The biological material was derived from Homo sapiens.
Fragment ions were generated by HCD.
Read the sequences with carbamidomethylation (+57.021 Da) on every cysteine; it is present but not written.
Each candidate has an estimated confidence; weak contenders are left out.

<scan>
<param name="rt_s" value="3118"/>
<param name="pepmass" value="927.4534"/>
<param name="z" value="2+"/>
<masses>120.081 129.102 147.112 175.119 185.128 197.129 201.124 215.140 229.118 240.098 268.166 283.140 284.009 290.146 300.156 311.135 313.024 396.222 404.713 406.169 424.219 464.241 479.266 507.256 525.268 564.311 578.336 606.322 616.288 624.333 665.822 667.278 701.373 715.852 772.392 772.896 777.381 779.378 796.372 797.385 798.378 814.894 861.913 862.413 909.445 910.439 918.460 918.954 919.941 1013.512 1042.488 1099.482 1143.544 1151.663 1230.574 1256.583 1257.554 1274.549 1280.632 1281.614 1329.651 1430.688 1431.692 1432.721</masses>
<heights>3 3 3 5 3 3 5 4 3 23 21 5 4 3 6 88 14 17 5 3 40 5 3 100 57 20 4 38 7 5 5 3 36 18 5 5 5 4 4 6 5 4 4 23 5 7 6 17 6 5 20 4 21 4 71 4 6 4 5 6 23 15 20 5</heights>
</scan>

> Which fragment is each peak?
564.311 [y4], 701.373 [y5], 1042.488 [y8], 1143.544 [y9], 1230.574 [y10], 1329.651 [y11], 1430.688 [y12], 715.852 [y12²⁺], 772.392 [y13²⁺], 240.098 [b2], 311.135 [b3], 424.219 [b4], 525.268 [b5], 624.333 [b6], 797.385 [b14²⁺], 861.913 [b15²⁺], 910.439 [y7-NH3], 507.256 [b5-H2O], 606.322 [b6-H2O], 283.140 [a3], 396.222 [a4], 918.460 [parent-H2O²⁺], 185.128 [AL internal], 197.129 [LT-H2O internal], 201.124 [TV internal], 215.140 [LT internal], 796.372 [PEHRFE internal], 120.081 [Imm-F], 772.896 [y13²⁺ 13C], 1431.692 [y12 13C]

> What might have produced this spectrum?
[Gln->pyro-Glu]-QQALTVSTDPEHRFEL
Est. probability: 99%

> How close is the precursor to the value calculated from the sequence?
Since the calculated m/z is 927.4550, the error works out to -1.8 ppm.

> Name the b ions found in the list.
b2, b3, b4, b5, b6, b14 and b15.